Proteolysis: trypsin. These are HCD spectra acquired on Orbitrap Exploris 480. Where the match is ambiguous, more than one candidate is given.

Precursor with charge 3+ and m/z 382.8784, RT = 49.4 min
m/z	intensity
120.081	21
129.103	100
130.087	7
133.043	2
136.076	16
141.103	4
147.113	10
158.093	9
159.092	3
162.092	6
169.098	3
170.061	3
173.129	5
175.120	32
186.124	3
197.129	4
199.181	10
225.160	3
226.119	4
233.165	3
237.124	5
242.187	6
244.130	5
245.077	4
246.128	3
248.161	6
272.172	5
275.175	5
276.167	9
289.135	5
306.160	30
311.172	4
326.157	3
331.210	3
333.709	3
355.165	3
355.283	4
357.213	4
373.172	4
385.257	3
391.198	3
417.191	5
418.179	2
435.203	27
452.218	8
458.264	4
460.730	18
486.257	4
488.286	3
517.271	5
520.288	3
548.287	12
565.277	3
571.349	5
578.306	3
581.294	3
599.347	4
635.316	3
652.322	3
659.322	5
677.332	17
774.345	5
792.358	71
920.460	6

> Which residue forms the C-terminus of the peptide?
Arginine (R)

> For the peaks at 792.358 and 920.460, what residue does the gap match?
The peaks are 128.102 apart, matching lysine (K) with residue mass 128.095.

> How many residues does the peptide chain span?
Its length is 9 residues.

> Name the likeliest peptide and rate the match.
ILKDEIEMR, probability 0.99

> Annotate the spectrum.
175.120 → y(1)
306.160 → y(2)
435.203 → y(3)
548.287 → y(4)
677.332 → y(5)
792.358 → y(6)
920.460 → y(7)
460.730 → y(7)++
517.271 → y(8)++
599.347 → b(5)
158.093 → y(1)-NH3
289.135 → y(2)-NH3
417.191 → y(3)-H2O
418.179 → y(3)-NH3
659.322 → y(5)-H2O
774.345 → y(6)-H2O
452.218 → y(7)-NH3++
199.181 → a(2)
571.349 → a(5)
242.187 → int(LK)
244.130 → int(KD)
245.077 → int(DE)
355.165 → int(KDE-H2O)
357.213 → int(LKD)
373.172 → int(KDE)
486.257 → int(LKDE)